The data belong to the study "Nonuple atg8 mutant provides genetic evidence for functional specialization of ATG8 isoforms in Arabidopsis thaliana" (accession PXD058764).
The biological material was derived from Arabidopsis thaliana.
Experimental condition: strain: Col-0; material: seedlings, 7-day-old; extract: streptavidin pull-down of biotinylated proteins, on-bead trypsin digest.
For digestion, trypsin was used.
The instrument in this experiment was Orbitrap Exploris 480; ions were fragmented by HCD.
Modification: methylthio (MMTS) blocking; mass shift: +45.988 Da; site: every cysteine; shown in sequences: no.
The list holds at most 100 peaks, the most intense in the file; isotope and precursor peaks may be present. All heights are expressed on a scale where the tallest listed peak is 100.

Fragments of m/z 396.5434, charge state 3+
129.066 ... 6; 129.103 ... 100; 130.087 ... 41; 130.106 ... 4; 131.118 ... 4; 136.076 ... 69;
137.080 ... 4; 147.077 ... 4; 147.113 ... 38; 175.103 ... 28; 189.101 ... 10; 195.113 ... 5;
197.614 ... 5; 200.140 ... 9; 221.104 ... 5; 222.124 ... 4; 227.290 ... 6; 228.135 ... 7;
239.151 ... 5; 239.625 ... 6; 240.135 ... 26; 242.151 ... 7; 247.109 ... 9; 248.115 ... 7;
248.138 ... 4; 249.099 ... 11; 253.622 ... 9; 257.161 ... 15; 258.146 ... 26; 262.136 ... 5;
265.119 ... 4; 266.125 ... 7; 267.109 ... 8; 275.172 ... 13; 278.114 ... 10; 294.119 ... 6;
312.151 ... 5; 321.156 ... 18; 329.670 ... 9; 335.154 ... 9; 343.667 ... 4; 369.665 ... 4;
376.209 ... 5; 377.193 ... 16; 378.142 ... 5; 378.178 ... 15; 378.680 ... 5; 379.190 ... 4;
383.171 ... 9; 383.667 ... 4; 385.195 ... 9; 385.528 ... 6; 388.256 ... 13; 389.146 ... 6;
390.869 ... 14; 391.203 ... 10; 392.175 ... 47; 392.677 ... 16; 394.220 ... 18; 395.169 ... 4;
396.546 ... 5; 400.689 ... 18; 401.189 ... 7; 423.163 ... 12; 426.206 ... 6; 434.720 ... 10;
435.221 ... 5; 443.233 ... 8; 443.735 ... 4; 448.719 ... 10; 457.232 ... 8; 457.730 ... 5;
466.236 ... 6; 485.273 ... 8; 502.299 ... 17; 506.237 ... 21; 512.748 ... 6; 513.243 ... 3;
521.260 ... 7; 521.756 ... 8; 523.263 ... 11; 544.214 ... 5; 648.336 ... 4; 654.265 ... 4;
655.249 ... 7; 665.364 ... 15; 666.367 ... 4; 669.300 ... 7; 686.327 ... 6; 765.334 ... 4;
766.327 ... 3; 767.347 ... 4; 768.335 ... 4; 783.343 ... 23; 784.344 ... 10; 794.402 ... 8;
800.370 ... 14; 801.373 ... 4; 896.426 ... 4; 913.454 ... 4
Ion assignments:
* 147.113 = y1 +K
* 275.172 = y2 +Q
* 388.256 = y3 +L
* 502.299 = y4 +N
* 665.364 = y5 +Y
* 794.402 = y6 +E
* 466.236 = y7²⁺ +H
* 257.161 = b2 +KQ
* 394.220 = b3 +H
* 197.614 = b3²⁺
* 523.263 = b4 +E
* 262.136 = b4²⁺
* 686.327 = b5 +Y
* 343.667 = b5²⁺
* 800.370 = b6 +N
* 400.689 = b6²⁺
* 913.454 = b7 +L
* 457.232 = b7²⁺
* 521.260 = b8²⁺ +Q
* 129.103 = y1-H2O
* 130.087 = y1-NH3
* 258.146 = y2-NH3
* 485.273 = y4-NH3
* 648.336 = y5-NH3
* 521.756 = y8-NH3²⁺
* 239.151 = b2-H2O
* 240.135 = b2-NH3
* 376.209 = b3-H2O
* 377.193 = b3-NH3
* 189.101 = b3-NH3²⁺
* 506.237 = b4-NH3
* 253.622 = b4-NH3²⁺
* 669.300 = b5-NH3
* 335.154 = b5-NH3²⁺
* 783.343 = b6-NH3
* 392.175 = b6-NH3²⁺
* 896.426 = b7-NH3
* 448.719 = b7-NH3²⁺
* 512.748 = b8-NH3²⁺
* 390.869 = p-NH3³⁺
* 396.546 = p³⁺
* 200.140 = int. NL-CO
* 228.135 = int. NL
* 242.151 = int. LQ
* 249.099 = int. HE-H2O
* 266.125 = int. QH
* 267.109 = int. HE
* 278.114 = int. YN
* 395.169 = int. QHE
* 544.214 = int. HEYN
* 136.076 = imm Y
* 130.106 = y1-H2O iso1
* 137.080 = imm Y iso1
* 391.203 = p-NH3³⁺ iso1
* 392.677 = b6-NH3²⁺ iso1
* 401.189 = b6²⁺ iso1
* 457.730 = b7²⁺ iso1
* 666.367 = y5 iso1
* 784.344 = b6-NH3 iso1
* 801.373 = b6 iso1
Top hit: KQHEYNLQK
Confidence: 99%
Modified residues: none
Bonds covered: 7 of 8
Protein match: At2g45860 (At2g45860, O80833)
Protein positions: 12-20
Order not shown by the fragments: K1-Q2